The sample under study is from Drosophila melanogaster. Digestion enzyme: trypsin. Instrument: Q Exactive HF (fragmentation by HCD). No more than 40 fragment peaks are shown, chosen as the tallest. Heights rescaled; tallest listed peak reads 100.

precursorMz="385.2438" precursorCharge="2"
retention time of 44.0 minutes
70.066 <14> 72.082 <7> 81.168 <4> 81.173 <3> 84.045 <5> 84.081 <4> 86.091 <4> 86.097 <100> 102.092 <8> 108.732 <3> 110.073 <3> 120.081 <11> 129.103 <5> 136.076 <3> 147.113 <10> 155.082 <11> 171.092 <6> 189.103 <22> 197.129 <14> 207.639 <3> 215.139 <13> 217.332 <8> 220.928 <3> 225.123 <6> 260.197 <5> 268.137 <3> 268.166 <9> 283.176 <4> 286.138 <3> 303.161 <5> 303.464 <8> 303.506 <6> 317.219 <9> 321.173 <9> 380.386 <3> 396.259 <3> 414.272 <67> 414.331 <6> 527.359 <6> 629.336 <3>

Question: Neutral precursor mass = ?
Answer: In daltons, 768.473, from (m/z − 1.00728) × 2.

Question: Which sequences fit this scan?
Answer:
1. ELLPGLK (secure)

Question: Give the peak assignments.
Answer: immonium P = 70.07; immonium E-18 = 84.05; immonium K-17 = 84.08; immonium L/I = 86.10; y1-18 = 129.10; y1 = 147.11; int PG = 155.08; y4(2+) = 207.64; a2 = 215.14; b2-18 = 225.12; y2 = 260.20; int LPG = 268.17; y3 = 317.22; y4-18 = 396.26; y4 = 414.27; y5 = 527.36